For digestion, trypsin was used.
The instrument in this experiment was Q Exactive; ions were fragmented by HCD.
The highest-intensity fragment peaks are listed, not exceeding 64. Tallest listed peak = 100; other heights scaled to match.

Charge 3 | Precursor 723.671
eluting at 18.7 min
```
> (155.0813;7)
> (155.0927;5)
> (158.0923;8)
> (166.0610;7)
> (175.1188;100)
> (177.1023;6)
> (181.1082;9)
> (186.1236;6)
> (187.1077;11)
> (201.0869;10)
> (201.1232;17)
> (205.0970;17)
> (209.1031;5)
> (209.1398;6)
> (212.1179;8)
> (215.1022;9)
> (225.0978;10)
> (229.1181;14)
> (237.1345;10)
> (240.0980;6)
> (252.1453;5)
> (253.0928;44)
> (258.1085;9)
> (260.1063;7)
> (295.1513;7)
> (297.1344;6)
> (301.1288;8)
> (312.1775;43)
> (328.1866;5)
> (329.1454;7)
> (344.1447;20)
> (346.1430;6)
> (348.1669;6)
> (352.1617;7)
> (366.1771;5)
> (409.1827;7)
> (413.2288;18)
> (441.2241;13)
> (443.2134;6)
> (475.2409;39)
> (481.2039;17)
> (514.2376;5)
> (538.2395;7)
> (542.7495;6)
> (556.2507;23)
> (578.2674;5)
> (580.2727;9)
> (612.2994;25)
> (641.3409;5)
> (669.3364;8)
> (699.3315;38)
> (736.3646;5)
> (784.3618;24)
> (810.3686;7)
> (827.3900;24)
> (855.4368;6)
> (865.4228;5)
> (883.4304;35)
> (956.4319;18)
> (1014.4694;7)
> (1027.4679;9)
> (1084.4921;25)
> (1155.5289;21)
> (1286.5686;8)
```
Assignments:
158.0923  y1-17
175.1188  y1
177.1023  a2
187.1077  internal-DV-28
201.0869  internal-AE
201.1232  internal-DI-28
205.0970  b2
209.1398  internal-VH-28
215.1022  internal-DV
225.0978  internal-SH
229.1181  internal-DI
237.1345  internal-VH
240.0980  internal-EQ-18
253.0928  internal-HD
258.1085  internal-EQ
260.1063  internal-MAG
295.1513  y2-17
301.1288  internal-HY
312.1775  y2
328.1866  internal-IDV
329.1454  internal-AEQ
344.1447  internal-DID
346.1430  internal-DVM
352.1617  internal-VHD
366.1771  internal-HDI
409.1827  internal-GVHD
413.2288  a4
441.2241  b4
443.2134  internal-DIDV
475.2409  y3
481.2039  internal-HDID
514.2376  y8(2+)
538.2395  b5-18
542.7495  y9(2+)
556.2507  b5
578.2674  y10(2+)
612.2994  y4
641.3409  a6
669.3364  b6
699.3315  y5
784.3618  b7
810.3686  y6-17
827.3900  y6
855.4368  a8
865.4228  b8-18
883.4304  b8
956.4319  y7
1014.4694  b9
1027.4679  y8
1084.4921  y9
1155.5289  y10
1286.5686  y11
Candidate: FGVHDIDVMAGAEQSHYHR, secure, 99%
Modifications: none | Neutral mass: 2167.991 Da | Order not fixed by the main ion series: F1-G2, V3-H4